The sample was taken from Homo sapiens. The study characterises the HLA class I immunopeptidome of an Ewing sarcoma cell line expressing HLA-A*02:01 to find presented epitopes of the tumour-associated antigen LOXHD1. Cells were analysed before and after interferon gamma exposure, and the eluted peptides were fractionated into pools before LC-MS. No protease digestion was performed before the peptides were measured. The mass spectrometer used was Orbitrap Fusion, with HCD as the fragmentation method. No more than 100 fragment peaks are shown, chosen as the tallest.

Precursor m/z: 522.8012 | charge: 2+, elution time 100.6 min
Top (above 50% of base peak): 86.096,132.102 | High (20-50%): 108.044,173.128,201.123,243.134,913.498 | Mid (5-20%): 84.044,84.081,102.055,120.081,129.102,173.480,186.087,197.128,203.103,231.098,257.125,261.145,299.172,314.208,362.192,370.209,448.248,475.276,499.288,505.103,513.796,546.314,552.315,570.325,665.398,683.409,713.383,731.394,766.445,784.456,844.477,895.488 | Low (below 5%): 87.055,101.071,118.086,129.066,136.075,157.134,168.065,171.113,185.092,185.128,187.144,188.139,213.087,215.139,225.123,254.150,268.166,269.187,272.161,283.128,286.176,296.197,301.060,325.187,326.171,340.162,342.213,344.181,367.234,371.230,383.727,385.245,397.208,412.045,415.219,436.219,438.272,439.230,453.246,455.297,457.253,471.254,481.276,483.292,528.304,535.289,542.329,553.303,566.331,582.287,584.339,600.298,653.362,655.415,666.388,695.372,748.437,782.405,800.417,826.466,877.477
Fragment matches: immonium L/I = 86.096; y1 = 132.102; a2 = 173.128; y2-H2O = 243.134; b9 = 913.498; b2 = 201.123; y3 = 362.192; int(TE) = 231.098; int(LT-H2O) = 197.128; b7 = 683.409; b9-H2O = 895.488; y5 = 546.314; immonium E = 102.055; b6 = 570.325; b5 = 499.288; immonium E-H2O = 84.044; b8 = 784.456; b3 = 314.208; y2 = 261.145; y7 = 731.394; int(TE-CO) = 203.103; int(GQA) = 257.125; precursor-H2O(2+) = 513.796; b6-H2O = 552.315; y8 = 844.477; b8-H2O = 766.445; int(IGQ) = 299.172; int(GQ) = 186.087; int(IGQA) = 370.209; y4 = 475.276; b7-H2O = 665.398; y7-H2O = 713.383; int(TE-H2O) = 213.087; immonium Q = 101.071; y3-H2O = 344.181; y8-H2O = 826.466; b5-H2O = 481.276; b3-H2O = 296.197; b7-NH3 = 666.388; int(AL-CO) = 157.134; int(ALTE) = 415.219; int(LT) = 215.139; b6-NH3 = 553.303; int(AL) = 185.128; a6 = 542.329; y5-H2O = 528.304; b4 = 371.230; int(LT-CO) = 187.144; a7 = 655.415; int(ALT) = 286.176; int(ALT-H2O) = 268.166; int(IG) = 171.113
Potential peptides: {"SLIGQALTEI": "99%"}
Elemental formula: C46H81N11O16
Monoisotopic mass: 1043.5863 Da
Mass error: +1.5 ppm
Explained intensity: 77%
Protein: Tetratricopeptide repeat protein 28 (TTC28, Q96AY4)
Organism: Homo sapiens
Residues the ladder does not order: S1-L2